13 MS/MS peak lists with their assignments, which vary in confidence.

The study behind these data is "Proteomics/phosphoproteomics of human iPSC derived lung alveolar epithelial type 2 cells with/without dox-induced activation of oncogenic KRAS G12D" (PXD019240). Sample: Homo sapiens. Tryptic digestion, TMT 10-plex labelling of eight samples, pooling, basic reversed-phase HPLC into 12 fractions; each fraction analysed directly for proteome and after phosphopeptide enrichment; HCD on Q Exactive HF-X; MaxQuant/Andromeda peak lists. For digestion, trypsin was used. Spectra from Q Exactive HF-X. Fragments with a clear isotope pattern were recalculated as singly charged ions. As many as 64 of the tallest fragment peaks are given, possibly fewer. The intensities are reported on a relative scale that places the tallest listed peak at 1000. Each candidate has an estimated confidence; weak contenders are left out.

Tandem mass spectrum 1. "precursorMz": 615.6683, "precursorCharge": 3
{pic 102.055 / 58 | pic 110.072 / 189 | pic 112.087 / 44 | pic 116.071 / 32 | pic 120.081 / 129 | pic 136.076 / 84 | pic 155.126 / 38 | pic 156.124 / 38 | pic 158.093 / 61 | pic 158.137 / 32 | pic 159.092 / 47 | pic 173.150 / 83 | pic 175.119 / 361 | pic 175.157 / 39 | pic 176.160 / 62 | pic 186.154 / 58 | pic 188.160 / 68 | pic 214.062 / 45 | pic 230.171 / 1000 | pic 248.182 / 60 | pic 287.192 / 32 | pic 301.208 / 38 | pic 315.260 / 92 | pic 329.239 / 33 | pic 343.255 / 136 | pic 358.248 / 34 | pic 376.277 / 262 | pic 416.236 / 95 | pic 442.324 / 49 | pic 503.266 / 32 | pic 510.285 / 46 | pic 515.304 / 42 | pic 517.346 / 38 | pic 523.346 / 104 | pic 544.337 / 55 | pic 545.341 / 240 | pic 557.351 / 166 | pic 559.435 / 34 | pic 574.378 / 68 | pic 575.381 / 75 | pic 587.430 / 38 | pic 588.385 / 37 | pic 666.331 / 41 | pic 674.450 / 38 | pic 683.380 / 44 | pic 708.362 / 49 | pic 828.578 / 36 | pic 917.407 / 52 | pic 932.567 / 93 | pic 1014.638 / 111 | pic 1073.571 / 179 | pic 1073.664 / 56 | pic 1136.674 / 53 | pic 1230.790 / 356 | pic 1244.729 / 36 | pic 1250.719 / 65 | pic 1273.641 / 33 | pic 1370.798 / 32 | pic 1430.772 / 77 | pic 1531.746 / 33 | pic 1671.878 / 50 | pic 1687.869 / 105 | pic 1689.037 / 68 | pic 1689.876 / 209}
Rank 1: (+229.16)-ADSYLK(+229.16)NFASDR
Certainty: 0.99
Runners-up: none
Precursor error: -0.2 ppm
Cleavages seen: 7 of 11
Order taken from the database: L5-K6, F8-D11
Peak labels: {"230.171": "tag ion", "175.119": "y1", "120.081": "immonium F", "416.236": "b2", "136.076": "immonium Y", "1250.719": "b7", "158.093": "y1-NH3", "1136.674": "b6", "112.087": "immonium R-NH3", "666.331": "b4", "301.208": "b1", "503.266": "b3"}

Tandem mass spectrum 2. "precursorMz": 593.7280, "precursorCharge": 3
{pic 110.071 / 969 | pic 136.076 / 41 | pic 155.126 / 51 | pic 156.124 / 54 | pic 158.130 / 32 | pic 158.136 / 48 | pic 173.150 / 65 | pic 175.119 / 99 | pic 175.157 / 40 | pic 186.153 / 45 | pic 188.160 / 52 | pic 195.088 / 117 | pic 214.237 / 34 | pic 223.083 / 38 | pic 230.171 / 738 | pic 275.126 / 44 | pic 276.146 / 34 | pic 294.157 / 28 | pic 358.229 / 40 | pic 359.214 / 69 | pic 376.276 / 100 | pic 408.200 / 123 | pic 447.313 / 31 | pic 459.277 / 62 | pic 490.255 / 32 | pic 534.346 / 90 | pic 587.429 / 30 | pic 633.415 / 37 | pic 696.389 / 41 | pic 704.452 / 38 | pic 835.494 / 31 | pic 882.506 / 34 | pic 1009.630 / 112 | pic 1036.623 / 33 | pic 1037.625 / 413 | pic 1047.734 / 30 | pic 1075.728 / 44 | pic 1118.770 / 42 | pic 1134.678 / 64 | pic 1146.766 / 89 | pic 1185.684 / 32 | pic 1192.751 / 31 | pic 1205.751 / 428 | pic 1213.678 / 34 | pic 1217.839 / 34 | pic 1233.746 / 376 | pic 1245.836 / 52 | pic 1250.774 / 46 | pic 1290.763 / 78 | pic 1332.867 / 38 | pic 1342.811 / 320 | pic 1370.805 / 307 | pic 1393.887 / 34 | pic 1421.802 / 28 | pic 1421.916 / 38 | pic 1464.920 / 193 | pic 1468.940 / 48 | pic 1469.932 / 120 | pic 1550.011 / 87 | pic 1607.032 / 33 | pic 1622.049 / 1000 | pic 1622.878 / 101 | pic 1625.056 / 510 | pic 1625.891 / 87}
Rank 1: (+229.16)-K(+229.16)K(+229.16)MAVSAK(+229.16)
Certainty: 0.90
Runners-up: none
Precursor error: -0.1 ppm
Cleavages seen: 7 of 7
Order taken from the database: none
Peak labels: {"230.171": "tag ion", "376.276": "y1", "534.346": "y3", "1146.766": "b4", "1245.836": "b5", "1075.728": "b3", "1118.770": "a4", "1332.867": "b6", "704.452": "y5", "633.415": "y4", "1217.839": "a5", "1192.751": "y7", "835.494": "y6", "447.313": "y2", "1047.734": "a3", "587.429": "b1"}

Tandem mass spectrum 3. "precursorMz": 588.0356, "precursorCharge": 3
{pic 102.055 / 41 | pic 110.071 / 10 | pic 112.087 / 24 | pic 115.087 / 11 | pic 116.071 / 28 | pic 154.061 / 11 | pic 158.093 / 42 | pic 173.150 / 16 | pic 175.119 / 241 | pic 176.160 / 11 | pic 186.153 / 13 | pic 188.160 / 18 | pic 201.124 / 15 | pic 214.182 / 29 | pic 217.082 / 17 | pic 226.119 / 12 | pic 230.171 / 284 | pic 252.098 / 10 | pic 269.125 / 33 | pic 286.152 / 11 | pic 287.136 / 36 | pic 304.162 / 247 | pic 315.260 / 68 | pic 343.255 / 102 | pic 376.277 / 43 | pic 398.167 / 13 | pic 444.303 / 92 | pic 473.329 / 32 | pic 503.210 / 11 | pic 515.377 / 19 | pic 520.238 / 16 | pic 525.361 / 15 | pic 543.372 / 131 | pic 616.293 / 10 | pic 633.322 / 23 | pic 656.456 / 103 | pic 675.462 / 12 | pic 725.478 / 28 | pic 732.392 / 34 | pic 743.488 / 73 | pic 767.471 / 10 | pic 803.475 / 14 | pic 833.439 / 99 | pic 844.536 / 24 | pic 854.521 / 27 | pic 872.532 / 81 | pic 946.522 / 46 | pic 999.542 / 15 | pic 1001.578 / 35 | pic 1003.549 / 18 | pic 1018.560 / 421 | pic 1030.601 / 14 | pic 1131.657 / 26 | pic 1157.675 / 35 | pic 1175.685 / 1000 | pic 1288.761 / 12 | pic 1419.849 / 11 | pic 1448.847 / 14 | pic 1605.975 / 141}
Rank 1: (+229.16)-LEEK(+229.16)ESLVK(+229.16)
Certainty: 0.60
Runners-up: none
Peak labels: {"230.171": "tag ion", "343.255": "b1", "444.303": "a2", "315.260": "a1", "376.277": "y1", "102.055": "immonium E", "675.462": "y4", "1419.849": "y8"}

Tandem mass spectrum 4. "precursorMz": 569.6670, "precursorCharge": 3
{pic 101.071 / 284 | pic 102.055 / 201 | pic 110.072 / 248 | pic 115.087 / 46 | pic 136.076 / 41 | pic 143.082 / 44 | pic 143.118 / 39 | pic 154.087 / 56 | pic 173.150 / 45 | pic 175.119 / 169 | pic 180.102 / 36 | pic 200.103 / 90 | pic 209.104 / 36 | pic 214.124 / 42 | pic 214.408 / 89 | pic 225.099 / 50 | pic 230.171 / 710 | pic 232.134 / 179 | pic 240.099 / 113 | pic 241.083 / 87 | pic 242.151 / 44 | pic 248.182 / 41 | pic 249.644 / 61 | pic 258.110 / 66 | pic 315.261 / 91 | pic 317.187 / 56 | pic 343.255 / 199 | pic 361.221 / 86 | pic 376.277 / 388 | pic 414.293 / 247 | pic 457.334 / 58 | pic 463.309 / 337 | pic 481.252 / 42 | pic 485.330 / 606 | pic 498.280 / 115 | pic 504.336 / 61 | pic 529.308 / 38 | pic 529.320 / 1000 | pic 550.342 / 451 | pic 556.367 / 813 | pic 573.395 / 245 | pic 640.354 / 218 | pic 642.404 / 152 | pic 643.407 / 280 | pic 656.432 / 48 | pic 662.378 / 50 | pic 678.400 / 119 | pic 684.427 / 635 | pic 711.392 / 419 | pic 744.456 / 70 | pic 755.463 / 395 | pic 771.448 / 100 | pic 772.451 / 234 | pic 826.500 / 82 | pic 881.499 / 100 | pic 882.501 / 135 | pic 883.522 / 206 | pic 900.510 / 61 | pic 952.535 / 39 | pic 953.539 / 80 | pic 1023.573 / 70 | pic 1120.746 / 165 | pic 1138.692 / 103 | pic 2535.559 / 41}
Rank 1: (+229.16)-LAAAQAAGLAAAHSVR
Certainty: 0.99
Runners-up: none
Precursor error: +0.1 ppm
Cleavages seen: 14 of 15
Order taken from the database: S14-V15
Peak labels: {"556.367": "b4", "230.171": "tag ion", "684.427": "b5", "485.330": "b3", "711.392": "y7", "755.463": "b6", "101.071": "immonium Q", "110.072": "immonium H", "414.293": "b2", "640.354": "y6", "883.522": "b8", "343.255": "b1", "175.119": "y1", "498.280": "y4", "1138.692": "b11", "881.499": "y9", "315.261": "a1", "200.103": "int AQ", "361.221": "y3", "826.500": "b7", "1023.573": "y11", "249.644": "y4++", "457.334": "a3", "225.099": "int HS", "656.432": "a5", "115.087": "int AA-CO", "143.082": "int AA", "242.151": "int AGL", "481.252": "y4-NH3", "952.535": "y10", "209.104": "int AH"}

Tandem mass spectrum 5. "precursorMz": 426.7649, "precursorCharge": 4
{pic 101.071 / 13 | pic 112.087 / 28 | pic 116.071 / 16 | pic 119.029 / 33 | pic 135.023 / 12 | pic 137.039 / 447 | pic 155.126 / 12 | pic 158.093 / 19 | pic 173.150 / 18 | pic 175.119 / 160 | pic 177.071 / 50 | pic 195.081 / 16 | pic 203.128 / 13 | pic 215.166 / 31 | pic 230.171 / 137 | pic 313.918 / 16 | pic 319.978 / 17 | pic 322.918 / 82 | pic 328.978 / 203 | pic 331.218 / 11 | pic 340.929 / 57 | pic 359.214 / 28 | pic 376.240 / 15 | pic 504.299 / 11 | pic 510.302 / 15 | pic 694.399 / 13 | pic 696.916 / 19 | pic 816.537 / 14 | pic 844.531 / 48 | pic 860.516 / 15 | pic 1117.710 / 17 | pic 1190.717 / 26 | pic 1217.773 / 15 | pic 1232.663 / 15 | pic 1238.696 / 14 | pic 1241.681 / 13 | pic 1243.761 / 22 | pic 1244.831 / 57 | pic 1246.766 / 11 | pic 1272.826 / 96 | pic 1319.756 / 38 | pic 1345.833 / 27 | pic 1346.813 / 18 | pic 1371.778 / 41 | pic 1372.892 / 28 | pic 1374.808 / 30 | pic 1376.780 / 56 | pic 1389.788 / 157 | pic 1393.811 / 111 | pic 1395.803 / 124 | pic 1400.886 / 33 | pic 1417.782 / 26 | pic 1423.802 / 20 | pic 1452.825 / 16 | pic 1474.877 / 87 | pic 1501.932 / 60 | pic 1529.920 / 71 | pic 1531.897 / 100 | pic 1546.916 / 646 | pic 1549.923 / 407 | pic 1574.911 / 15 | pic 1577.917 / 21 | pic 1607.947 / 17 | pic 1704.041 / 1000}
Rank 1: (+229.16)-EQK(+229.16)AK(+229.16)QER
Certainty: 0.90
Runners-up: none
Precursor error: +0.4 ppm
Cleavages seen: 6 of 7
Order taken from the database: A4-K5
Peak labels: {"1704.041": "p", "175.119": "y1", "230.171": "tag ion", "1272.826": "b5", "1529.920": "b7", "1501.932": "a7", "1244.831": "a5", "844.531": "b3", "1400.886": "b6", "359.214": "b1", "112.087": "immonium R-NH3", "1372.892": "a6", "1345.833": "y7", "158.093": "y1-NH3", "860.516": "y5", "1217.773": "y6", "816.537": "a3", "101.071": "immonium Q", "331.218": "a1"}

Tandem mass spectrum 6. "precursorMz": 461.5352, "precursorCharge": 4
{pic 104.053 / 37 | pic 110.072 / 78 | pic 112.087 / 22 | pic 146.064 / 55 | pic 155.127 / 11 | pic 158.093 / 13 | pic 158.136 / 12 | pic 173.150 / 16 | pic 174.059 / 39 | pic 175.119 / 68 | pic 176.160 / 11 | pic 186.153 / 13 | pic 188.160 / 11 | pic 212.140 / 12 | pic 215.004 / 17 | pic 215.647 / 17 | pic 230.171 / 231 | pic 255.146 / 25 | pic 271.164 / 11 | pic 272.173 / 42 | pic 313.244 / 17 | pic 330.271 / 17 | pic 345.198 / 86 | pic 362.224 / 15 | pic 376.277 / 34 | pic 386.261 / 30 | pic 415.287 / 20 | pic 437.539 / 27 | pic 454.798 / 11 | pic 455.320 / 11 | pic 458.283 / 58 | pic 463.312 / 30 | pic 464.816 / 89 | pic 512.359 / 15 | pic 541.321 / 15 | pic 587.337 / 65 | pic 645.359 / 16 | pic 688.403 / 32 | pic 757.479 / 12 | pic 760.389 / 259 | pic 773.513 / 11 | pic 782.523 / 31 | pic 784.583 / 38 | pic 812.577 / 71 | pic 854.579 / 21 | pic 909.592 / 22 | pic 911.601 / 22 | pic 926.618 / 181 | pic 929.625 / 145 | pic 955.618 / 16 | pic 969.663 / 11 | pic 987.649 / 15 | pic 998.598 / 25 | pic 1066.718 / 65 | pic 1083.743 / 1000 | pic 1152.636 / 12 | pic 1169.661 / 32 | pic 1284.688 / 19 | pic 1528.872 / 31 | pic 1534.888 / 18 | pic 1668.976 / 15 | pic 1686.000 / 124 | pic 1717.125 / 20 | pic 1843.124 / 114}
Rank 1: (+42.01)-MGK(+229.16)GDPK(+229.16)K(+229.16)PR
Certainty: 0.99
Runners-up: none
Precursor error: -0.1 ppm
Cleavages seen: 5 of 9
Order taken from the database: G2-G4, P6-K8
Peak labels: {"1083.743": "y5", "760.389": "b5", "230.171": "tag ion", "1843.124": "p", "812.577": "int PK(+229.16)K(+229.16)", "175.119": "y1", "1066.718": "y5-NH3", "587.337": "int GK(+229.16)GD", "146.064": "a1", "272.173": "y2", "174.059": "b1", "104.053": "immonium M", "255.146": "y2-NH3", "112.087": "immonium R-NH3", "415.287": "int GK(+229.16)", "645.359": "b4", "158.093": "y1-NH3", "455.320": "int PK(+229.16)", "969.663": "y4-NH3"}

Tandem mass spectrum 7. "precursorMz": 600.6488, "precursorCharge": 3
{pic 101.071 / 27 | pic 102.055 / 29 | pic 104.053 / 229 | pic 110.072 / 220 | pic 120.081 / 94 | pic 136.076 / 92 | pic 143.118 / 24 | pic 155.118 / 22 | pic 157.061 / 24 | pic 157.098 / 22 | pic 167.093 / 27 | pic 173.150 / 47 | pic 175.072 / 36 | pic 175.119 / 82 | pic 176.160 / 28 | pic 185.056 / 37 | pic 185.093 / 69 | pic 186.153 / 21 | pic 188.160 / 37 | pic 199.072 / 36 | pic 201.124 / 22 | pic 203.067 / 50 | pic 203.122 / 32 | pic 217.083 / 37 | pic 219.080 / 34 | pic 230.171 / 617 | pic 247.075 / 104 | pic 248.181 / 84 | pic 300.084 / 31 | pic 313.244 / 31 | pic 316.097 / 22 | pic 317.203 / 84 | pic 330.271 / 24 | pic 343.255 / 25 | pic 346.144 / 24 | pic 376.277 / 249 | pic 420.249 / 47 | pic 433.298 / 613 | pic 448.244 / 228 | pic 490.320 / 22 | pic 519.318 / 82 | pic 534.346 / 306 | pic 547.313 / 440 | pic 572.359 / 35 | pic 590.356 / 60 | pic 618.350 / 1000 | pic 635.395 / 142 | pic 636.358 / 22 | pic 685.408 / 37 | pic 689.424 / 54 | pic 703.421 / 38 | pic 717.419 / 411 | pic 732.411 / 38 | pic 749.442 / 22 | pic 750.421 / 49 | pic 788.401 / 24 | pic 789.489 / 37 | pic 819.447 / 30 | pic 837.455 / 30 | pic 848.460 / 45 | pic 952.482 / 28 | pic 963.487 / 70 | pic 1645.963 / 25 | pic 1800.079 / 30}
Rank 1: (+229.16)-SMVAVMDSDTTGK(+229.16)
Certainty: 0.99
Runners-up: none
Precursor error: +1.9 ppm
Cleavages seen: 12 of 12
Order taken from the database: none
Peak labels: {"618.350": "b4", "230.171": "tag ion", "433.298": "y2", "547.313": "b3", "717.419": "b5", "534.346": "y3", "376.277": "y1", "104.053": "immonium M", "448.244": "b2", "635.395": "y4", "247.075": "int MD", "317.203": "b1", "519.318": "a3", "963.487": "b7", "590.356": "a4", "689.424": "a5", "203.067": "int DS", "750.421": "y5", "420.249": "a2", "848.460": "b6", "732.411": "y5-H2O", "217.083": "int DT", "185.056": "int DS-H2O", "199.072": "int DT-H2O", "175.072": "int DS-CO", "219.080": "int MD-CO", "819.447": "y6-H2O", "837.455": "y6", "952.482": "y7", "346.144": "int VMD"}

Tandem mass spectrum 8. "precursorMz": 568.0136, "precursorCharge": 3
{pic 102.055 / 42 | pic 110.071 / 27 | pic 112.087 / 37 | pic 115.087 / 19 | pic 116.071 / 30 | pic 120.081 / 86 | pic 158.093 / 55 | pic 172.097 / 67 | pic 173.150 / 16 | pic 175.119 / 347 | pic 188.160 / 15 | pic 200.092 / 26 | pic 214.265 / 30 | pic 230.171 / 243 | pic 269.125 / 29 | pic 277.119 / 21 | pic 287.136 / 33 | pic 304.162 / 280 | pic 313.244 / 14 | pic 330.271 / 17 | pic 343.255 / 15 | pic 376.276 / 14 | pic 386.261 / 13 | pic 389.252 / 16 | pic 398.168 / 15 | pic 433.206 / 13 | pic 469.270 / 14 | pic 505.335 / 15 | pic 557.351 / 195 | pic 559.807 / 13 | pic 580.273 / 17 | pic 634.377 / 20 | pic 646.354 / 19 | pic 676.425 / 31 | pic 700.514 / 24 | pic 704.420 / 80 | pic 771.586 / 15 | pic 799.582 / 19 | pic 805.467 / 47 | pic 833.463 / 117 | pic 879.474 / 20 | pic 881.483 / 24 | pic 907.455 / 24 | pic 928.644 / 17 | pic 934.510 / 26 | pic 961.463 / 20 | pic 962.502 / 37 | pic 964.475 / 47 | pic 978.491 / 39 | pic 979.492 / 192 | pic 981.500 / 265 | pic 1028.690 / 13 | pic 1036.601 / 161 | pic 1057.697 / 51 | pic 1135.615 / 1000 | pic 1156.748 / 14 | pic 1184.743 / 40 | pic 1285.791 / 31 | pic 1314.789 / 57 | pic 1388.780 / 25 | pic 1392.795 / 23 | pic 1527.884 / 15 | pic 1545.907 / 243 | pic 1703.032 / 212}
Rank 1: (+229.16)-LK(+229.16)VQEQELTR
Certainty: 0.90
Runners-up: none
Precursor error: -0.1 ppm
Cleavages seen: 7 of 9
Order taken from the database: Q4-E5, L8-T9
Peak labels: {"175.119": "y1", "230.171": "tag ion", "158.093": "y1-NH3", "102.055": "immonium E", "1184.743": "b6", "112.087": "immonium R-NH3", "700.514": "b2", "646.354": "y5", "799.582": "b3", "389.252": "y3", "343.255": "b1", "771.586": "a3", "1156.748": "a6"}

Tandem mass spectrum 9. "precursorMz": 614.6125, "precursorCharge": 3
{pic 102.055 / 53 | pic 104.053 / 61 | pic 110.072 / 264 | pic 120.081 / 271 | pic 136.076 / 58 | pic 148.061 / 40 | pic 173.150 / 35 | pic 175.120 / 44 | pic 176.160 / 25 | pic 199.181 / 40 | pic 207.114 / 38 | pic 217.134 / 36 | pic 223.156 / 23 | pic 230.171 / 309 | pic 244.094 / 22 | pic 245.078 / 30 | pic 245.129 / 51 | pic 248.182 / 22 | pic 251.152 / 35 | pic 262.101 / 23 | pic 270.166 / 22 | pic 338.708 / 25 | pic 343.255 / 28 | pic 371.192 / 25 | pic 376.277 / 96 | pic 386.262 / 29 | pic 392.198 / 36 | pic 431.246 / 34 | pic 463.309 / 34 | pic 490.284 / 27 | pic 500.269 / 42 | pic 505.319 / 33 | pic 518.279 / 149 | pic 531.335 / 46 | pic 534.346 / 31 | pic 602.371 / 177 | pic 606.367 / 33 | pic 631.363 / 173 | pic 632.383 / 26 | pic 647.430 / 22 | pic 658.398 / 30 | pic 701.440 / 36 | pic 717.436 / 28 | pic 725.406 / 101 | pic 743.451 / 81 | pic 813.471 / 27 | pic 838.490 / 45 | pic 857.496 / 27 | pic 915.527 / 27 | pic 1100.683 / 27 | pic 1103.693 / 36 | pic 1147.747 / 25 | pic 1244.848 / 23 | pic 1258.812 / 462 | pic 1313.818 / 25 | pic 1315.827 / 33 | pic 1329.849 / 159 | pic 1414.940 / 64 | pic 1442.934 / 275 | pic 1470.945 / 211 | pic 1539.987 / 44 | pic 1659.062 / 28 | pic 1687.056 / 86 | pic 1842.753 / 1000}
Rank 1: (+229.16)-NSSLLSFDNEDENE
Certainty: 0.90
Runners-up: none
Precursor error: -0.5 ppm
Cleavages seen: 5 of 13
Order taken from the database: N1-S2, L5-E12
Peak labels: {"230.171": "tag ion", "120.081": "immonium F", "631.363": "b4", "518.279": "b3", "102.055": "immonium E", "500.269": "b3-H2O", "148.061": "y1", "431.246": "b2", "245.078": "y2-NH3", "813.471": "b6-H2O", "490.284": "a3", "262.101": "y2", "244.094": "y2-H2O"}

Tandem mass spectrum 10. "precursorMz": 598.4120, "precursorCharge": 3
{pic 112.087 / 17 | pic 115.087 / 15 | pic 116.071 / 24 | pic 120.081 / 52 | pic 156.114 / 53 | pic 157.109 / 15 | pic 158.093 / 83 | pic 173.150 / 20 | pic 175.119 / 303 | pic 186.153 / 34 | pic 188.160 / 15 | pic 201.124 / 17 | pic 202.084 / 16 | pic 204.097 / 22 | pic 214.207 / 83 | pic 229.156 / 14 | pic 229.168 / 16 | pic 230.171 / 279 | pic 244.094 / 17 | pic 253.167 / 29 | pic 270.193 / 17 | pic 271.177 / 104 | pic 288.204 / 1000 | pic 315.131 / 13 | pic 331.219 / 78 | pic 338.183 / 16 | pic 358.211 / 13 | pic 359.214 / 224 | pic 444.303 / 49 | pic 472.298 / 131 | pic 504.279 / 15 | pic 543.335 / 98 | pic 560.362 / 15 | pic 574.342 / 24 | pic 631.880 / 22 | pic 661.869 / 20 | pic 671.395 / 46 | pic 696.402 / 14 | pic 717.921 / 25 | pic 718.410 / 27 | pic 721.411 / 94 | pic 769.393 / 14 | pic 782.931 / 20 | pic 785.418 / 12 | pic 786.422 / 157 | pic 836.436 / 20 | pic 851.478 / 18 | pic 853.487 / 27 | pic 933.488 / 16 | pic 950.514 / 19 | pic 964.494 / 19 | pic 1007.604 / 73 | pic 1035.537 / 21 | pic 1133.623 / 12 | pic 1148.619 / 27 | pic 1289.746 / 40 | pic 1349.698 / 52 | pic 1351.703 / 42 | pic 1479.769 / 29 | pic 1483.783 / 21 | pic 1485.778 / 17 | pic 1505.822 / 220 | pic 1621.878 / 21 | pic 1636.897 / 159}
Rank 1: (+229.16)-LTPLVLPPK(+229.16)K(+229.16)
Certainty: 0.60
Runners-up: none
Peak labels: {"230.171": "tag ion", "444.303": "b2"}

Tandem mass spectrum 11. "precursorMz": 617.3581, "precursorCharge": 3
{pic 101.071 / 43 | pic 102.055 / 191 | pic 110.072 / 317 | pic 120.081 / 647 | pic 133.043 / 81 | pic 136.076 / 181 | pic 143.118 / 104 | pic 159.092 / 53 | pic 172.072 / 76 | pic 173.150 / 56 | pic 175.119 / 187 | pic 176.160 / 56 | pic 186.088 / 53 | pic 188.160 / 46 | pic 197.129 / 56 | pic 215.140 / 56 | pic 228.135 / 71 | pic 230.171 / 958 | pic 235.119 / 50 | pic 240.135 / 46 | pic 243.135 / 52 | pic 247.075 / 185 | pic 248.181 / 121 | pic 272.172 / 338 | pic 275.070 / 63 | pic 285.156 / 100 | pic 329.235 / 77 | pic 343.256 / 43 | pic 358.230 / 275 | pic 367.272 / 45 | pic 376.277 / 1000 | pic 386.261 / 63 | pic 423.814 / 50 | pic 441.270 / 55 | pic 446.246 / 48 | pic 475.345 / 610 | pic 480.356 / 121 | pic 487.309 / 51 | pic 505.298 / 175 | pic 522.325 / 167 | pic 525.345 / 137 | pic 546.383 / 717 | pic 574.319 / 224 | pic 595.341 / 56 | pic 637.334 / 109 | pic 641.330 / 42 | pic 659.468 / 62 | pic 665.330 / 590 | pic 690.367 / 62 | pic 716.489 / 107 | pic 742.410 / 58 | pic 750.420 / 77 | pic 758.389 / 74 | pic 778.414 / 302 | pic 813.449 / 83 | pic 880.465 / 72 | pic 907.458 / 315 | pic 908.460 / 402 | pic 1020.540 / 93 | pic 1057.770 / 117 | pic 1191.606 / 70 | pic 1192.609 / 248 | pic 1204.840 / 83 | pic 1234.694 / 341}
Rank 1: (+229.16)-QFC(+57.02)LELNGLAVK(+229.16)
Certainty: 0.99
Runners-up: none
Precursor error: -0.7 ppm
Cleavages seen: 11 of 11
Order taken from the database: none
Peak labels: {"376.277": "y1", "230.171": "tag ion", "546.383": "y3", "120.081": "immonium F", "475.345": "y2", "665.330": "b3", "907.458": "b5", "778.414": "b4", "358.230": "b1", "102.055": "immonium E", "505.298": "b2", "637.334": "a3", "716.489": "y5", "285.156": "int LNG", "1020.540": "b6", "133.043": "immonium C(cam)", "750.420": "a4", "172.072": "int NG", "228.135": "int LN", "1191.606": "b8", "659.468": "y4", "215.140": "int LE-CO", "243.135": "int LE", "101.071": "immonium Q"}

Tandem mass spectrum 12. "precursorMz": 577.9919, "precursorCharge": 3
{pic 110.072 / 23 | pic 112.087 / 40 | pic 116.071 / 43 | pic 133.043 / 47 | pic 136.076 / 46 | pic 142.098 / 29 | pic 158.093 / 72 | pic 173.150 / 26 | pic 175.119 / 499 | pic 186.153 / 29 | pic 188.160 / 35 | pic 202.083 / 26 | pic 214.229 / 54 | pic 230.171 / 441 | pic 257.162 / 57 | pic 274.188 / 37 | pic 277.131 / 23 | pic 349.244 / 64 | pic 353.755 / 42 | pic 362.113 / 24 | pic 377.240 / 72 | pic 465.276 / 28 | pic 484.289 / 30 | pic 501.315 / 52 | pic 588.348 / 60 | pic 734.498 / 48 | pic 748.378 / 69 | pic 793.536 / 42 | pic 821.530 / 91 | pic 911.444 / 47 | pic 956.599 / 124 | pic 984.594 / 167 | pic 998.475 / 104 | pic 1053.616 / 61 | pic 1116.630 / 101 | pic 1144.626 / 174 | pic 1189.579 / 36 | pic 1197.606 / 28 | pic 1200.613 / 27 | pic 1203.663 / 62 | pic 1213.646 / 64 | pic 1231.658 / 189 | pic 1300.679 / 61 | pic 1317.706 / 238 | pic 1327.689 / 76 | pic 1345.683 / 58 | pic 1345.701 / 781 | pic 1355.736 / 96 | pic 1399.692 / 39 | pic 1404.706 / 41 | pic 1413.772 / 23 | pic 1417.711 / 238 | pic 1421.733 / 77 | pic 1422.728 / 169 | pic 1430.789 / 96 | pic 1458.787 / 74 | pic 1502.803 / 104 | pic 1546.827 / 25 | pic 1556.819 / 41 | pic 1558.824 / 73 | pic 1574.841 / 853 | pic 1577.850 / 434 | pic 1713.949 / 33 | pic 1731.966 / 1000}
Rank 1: (+229.16)-FK(+229.16)SYC(+57.02)SNLVR
Certainty: 0.99
Runners-up: none
Precursor error: -0.3 ppm
Cleavages seen: 9 of 9
Order taken from the database: none
Peak labels: {"1731.966": "p", "1345.701": "b7", "175.119": "y1", "230.171": "tag ion", "1317.706": "a7", "1231.658": "b6", "1144.626": "b5", "984.594": "b4", "956.599": "a4", "998.475": "y8", "1116.630": "a5", "1430.789": "a8", "1355.736": "y9", "821.530": "b3", "1327.689": "b7-H2O", "1458.787": "b8", "158.093": "y1-NH3", "377.240": "b1", "748.378": "y6", "1213.646": "b6-H2O", "349.244": "a1", "1203.663": "a6", "588.348": "y5", "257.162": "y2-NH3", "501.315": "y4", "734.498": "b2", "133.043": "immonium C(cam)", "911.444": "y7", "136.076": "immonium Y", "793.536": "a3", "112.087": "immonium R-NH3", "274.188": "y2", "484.289": "y4-NH3", "362.113": "int C(+57.02)SN"}

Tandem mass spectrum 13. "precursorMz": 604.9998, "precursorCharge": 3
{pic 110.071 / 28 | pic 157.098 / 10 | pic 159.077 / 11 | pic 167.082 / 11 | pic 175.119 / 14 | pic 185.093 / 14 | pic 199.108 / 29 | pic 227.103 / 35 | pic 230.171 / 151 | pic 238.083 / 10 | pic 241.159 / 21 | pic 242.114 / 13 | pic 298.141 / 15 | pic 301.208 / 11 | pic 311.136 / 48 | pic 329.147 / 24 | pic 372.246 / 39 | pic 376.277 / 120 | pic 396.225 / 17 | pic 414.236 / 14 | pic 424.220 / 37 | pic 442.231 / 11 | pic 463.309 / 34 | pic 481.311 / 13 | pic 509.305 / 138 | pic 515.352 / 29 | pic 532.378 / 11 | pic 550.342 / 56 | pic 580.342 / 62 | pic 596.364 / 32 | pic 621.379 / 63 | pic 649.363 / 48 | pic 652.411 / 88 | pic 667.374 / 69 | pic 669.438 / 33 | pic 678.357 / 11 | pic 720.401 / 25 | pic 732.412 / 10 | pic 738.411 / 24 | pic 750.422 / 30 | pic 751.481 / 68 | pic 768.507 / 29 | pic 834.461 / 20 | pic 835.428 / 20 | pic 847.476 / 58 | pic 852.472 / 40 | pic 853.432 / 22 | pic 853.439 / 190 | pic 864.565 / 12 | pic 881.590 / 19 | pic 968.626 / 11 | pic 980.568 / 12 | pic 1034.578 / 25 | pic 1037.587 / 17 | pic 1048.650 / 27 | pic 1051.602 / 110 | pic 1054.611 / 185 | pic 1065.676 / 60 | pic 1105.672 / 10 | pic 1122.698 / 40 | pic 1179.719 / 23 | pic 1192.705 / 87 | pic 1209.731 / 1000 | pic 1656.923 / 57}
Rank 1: (+229.16)-AAHASADLPEASSK(+229.16)
Certainty: 0.99
Runners-up: none
Precursor error: -0.4 ppm
Cleavages seen: 13 of 13
Order taken from the database: none
Peak labels: {"853.439": "b7", "230.171": "tag ion", "509.305": "b3", "376.277": "y1", "667.374": "b5", "621.379": "y4", "580.342": "b4", "847.476": "y6", "550.342": "y3", "649.363": "b5-H2O", "372.246": "b2", "463.309": "y2", "750.422": "y5", "110.071": "immonium H", "720.401": "b6-H2O", "738.411": "b6", "835.428": "b7-H2O", "298.141": "int PEA", "481.311": "a3", "301.208": "b1", "732.412": "y5-H2O"}